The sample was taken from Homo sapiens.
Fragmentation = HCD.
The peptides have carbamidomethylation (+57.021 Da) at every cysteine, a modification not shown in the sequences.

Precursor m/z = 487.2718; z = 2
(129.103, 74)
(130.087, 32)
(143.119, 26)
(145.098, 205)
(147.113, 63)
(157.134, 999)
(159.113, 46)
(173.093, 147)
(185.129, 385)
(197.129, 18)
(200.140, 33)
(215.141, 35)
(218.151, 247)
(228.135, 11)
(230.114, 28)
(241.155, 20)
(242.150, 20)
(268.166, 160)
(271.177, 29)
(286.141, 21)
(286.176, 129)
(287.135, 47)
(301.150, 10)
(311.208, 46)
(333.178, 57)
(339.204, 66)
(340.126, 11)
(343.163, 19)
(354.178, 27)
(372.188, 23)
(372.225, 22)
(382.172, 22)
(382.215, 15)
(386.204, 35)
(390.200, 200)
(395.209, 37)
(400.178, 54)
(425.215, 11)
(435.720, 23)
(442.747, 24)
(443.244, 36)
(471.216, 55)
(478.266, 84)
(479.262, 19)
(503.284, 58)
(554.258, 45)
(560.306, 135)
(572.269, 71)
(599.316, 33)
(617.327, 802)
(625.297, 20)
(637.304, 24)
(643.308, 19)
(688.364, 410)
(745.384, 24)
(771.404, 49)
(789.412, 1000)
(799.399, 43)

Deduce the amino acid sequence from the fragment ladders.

Precursor m/z = 487.2718, charge = 2+, neutral mass = 972.529 Da.

In the y series, reading runs from the C-terminus and begins at water plus a proton (19.018):
y1 147.113: +128.095 = K
y2 218.151: +71.038 = A
y3 333.178: +115.027 = D
y4 390.200: +57.022 = G
y5 503.284: +113.084 = L/I
y6 560.306: +57.022 = G
y7 617.327: +57.021 = G
y8 688.364: +71.037 = A
y9 789.412: +101.048 = T
Whole peptide (MH+) minus the last y ion: 184.12 = perhaps A + L/I (order unknown)

Series: b; read from: N-terminus; start: a proton (1.007):
b2 185.129: +184.122 = perhaps A + L/I (order unknown)
b3 286.176: +101.047 = T

These steps get as far as [184.122]TAGGLGDAK, leaving the gaps open. Read L as L or I.

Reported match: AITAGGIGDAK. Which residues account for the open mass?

Gap 184.122 -> AI (184.121)
Its calculated mass is 972.524 Da, and the precursor gives 972.529.

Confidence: confident, 99%
Explained peaks:
147.113: y1+
218.151: y2+
333.178: y3+
390.200: y4+
503.284: y5+
560.306: y6+
617.327: y7+
688.364: y8+
789.412: y9+
395.209: y9++
185.129: b2+
286.176: b3+
129.103: y1-H2O+
130.087: y1-NH3+
200.140: y2-H2O+
372.188: y4-H2O+
599.316: y7-H2O+
771.404: y9-H2O+
386.204: y9-H2O++
442.747: y10-H2O++
443.244: y10-NH3++
268.166: b3-H2O+
339.204: b4-H2O+
157.134: a2+
478.266: prec-H2O++
145.098: int. TA-CO
173.093: int. TA
197.129: int. IT-H2O
215.141: int. IT
228.135: int. GGI
230.114: int. TAG
286.141: int. IGD
287.135: int. TAGG
343.163: int. GIGD